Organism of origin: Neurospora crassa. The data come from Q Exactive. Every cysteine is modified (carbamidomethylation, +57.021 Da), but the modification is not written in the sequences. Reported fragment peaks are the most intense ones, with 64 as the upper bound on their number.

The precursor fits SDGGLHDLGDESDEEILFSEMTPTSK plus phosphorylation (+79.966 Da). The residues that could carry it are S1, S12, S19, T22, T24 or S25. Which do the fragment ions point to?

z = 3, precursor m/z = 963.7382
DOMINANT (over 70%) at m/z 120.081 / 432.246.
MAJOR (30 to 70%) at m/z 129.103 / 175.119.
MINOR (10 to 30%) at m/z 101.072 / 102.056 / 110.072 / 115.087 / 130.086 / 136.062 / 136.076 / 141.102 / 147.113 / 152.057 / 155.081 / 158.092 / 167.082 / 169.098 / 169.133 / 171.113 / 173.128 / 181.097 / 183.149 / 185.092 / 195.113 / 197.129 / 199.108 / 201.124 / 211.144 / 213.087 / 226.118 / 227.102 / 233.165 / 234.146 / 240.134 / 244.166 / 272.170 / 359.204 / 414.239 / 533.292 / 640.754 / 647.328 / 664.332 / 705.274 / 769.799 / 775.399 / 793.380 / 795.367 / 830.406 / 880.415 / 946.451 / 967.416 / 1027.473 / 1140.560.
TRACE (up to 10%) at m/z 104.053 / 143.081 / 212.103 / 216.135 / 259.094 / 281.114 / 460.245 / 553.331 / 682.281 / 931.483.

Position of the modification: S12. Written out: SDGGLHDLGDES(ph)DEEILFSEMTPTSK. The ions y(8) at 880.415, y(9) at 1027.473 and y(10) at 1140.560 fit S12 and not S19. y(5) at 533.292, y(8) at 880.415 and y(9) at 1027.473 will fit S12 but will not fit T22. S12, not S1, is consistent with b(7) at 682.281, b(8) at 795.367 and b(10) at 967.416.

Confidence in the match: near certain
Peak assignments: 102.056 -> immonium E, 104.053 -> immonium M, 110.072 -> immonium H, 120.081 -> immonium F, 129.103 -> y(1)-H2O, 130.086 -> y(1)-NH3, 147.113 -> y(1), 171.113 -> internal GL, 181.097 -> internal TP-H2O, 199.108 -> internal TP, 216.135 -> y(2)-H2O, 234.146 -> y(2), 259.094 -> internal EE, 414.239 -> y(4)-H2O, 432.246 -> y(4), 533.292 -> y(5), 640.754 -> b(13)-H3PO4(2+), 664.332 -> y(6), 682.281 -> b(7), 705.274 -> b(14)-H3PO4(2+), 769.799 -> b(15)-H3PO4(2+), 793.380 -> y(7), 795.367 -> b(8), 880.415 -> y(8), 967.416 -> b(10), 1027.473 -> y(9), 1140.560 -> y(10)